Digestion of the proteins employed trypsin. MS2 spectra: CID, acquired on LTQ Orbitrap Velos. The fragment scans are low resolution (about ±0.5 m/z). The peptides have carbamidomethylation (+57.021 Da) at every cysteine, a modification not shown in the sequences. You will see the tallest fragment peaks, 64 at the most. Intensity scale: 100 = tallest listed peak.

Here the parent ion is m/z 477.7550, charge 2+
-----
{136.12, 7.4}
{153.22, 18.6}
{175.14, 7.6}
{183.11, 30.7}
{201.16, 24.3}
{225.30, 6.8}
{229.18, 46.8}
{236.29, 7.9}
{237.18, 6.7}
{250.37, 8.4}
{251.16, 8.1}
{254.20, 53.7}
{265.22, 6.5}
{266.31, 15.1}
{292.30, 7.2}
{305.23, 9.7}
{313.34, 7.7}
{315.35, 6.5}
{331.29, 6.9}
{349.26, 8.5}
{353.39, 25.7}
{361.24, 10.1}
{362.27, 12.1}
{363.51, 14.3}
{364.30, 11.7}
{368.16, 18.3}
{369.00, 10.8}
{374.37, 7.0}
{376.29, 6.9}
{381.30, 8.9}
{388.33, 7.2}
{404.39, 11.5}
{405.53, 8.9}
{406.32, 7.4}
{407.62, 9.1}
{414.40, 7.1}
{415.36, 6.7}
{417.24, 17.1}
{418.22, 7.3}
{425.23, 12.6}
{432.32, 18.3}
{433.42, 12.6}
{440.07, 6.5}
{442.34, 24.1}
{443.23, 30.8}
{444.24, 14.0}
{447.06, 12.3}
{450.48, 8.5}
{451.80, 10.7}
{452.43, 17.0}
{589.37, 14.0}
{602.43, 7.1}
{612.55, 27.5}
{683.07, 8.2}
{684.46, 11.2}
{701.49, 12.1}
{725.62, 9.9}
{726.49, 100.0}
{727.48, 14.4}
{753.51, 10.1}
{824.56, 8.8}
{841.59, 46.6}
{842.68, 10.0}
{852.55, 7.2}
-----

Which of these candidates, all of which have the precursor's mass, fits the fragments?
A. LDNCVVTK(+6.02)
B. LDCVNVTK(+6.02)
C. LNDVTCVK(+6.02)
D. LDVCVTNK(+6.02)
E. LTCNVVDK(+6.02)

Option A. Counting the matched b and y ions gives 11 for A, 9 for B, 6 for C, 6 for D and 2 for E.

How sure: secure, 99%
Annotated peaks: 726.49 y6; 254.20 y2; 229.18 b2; 841.59 y7; 612.55 y5; 353.39 y3; 201.16 a2; 153.22 y1; 452.43 y4; 727.48 y6 iso1; 701.49 b6; 684.46 b6-NH3; 842.68 y7 iso1; 236.29 y2-H2O; 136.12 y1-NH3; 602.43 b5; 315.35 a3